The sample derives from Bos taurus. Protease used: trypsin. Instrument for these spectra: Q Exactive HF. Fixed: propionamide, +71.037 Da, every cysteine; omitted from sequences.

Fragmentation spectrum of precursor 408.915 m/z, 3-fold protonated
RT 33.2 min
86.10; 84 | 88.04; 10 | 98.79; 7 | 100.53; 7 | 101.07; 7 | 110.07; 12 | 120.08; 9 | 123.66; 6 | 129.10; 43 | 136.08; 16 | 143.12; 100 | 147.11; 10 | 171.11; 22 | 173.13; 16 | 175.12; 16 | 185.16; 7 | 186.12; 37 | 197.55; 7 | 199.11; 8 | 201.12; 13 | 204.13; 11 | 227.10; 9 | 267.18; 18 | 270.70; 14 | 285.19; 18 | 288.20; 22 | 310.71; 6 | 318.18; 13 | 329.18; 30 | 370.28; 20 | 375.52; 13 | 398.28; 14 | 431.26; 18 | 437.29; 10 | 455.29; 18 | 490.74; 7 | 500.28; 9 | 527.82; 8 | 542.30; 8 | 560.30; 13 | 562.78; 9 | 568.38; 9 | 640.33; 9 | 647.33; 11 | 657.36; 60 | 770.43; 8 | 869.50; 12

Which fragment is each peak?
147.11 is y1, 204.13 is y2, 318.18 is y3, 431.26 is y4, 560.30 is y5, 657.36 is y6, 329.18 is y6^2, 770.43 is y7, 869.50 is y8, 527.82 is y10^2, 171.11 is b2, 455.29 is b5, 568.38 is b6, 129.10 is y1-18, 186.12 is y2-18, 542.30 is y5-18, 640.33 is y6-17, 437.29 is b5-18, 143.12 is a2, 199.11 is internal PE-28, 227.10 is internal PE, 285.19 is internal VGK, 398.28 is internal GKVI, 86.10 is imm(L/I)

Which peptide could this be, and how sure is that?
#1 AVGKVIPELNGK (99%)

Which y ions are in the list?
y1, y2, y3, y4, y5, y6, y7, y8 and y10.

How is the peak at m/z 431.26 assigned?
m/z 431.26, ion y4, the last 4 residues (LNGK), charge 1+.